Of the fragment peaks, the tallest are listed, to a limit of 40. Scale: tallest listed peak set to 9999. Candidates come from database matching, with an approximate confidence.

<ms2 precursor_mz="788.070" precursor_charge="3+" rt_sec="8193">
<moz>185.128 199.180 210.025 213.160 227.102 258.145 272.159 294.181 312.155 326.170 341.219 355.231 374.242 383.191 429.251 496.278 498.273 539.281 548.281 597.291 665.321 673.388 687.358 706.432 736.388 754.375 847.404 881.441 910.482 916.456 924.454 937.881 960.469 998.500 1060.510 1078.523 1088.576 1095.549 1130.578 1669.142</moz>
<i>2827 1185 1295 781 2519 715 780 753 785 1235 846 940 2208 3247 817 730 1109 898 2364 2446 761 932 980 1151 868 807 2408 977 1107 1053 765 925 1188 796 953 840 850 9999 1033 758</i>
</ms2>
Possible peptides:
1) ALESIPEVAAASQPTENGVGFFK [90%]
PTMs: none | Chemical formula: C106H164N26O35 | Theoretical neutral mass: 2361.1852 Da | Intensity explained: 51% | Backbone bonds with an ion: 6 of 22 | Organism: Caenorhabditis elegans
Peak assignments: b2 185.128, PE internal 227.102, y2 294.181, PEV internal 326.170, b4-H2O 383.191, b5-H2O 496.278, y4 498.273, y10-H2O 2+ 539.281, y10 2+ 548.281, b9 910.482, y18-NH3 2+ 916.456, y9 998.500, y10-NH3 1078.523, y10 1095.549

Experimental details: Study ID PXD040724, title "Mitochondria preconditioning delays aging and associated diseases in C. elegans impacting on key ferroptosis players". Sample from Caenorhabditis elegans. The protein sample was treated with trypsin for digestion. The experiment used Q Exactive as its mass spectrometer.